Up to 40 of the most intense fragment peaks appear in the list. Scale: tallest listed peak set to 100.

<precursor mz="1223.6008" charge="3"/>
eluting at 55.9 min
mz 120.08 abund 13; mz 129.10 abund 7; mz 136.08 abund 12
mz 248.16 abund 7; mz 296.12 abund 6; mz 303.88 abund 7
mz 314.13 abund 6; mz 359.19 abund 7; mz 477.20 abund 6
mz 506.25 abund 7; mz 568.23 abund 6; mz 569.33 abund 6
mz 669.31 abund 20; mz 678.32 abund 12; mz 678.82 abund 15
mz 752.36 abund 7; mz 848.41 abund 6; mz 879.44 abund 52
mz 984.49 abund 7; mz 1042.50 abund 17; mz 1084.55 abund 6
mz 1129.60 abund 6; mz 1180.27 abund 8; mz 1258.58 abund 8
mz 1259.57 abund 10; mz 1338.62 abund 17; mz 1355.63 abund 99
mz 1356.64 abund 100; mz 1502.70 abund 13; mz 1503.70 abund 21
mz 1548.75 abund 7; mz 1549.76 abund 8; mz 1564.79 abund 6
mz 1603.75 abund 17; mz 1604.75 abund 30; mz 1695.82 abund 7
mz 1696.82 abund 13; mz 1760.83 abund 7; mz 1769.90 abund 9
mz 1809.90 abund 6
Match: YSSTEIVEGTRDPLFLTGVTFPSEYPIYEETK [probable, 90%]
Modified residues: none; Monoisotopic mass: 3667.7821 Da; Precursor error: -0.4 ppm; Share of listed intensity explained: 86%; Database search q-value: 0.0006; Precursor neutral mass: 3667.781 Da; Residues the ladder does not order: Y1-E5, I6-D12, P13-L14, L16-V19, S23-E24, P26-I27, T31-K32
Fragment assignments:
248.16: y2
506.25: y4
669.31: y5
879.44: y7
1042.50: y8
1258.58: y10
1355.63: y11
678.32: y11++
1502.70: y12
1603.75: y13
568.23: b5
1338.62: b12
1548.75: b14
1695.82: b15
848.41: b15++
129.10: y1-H2O
359.19: y3-H2O
296.12: int(PSE-H2O)
314.13: int(PSE)
477.20: int(PSEY)
120.08: imm. F
136.08: imm. Y
678.82: y11++ iso1
1356.64: y11 iso1
1503.70: y12 iso1
1549.76: b14 iso1
1604.75: y13 iso1
1696.82: b15 iso1

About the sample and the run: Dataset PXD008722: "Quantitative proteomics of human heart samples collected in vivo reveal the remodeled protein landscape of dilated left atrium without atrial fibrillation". Sample origin: Homo sapiens. The sample: material: right atrium biopsy; clinical group: mitral valve regurgitation; fraction: 12. The proteins underwent trypsin digestion. Mass spectrometer Q Exactive, fragmentation HCD.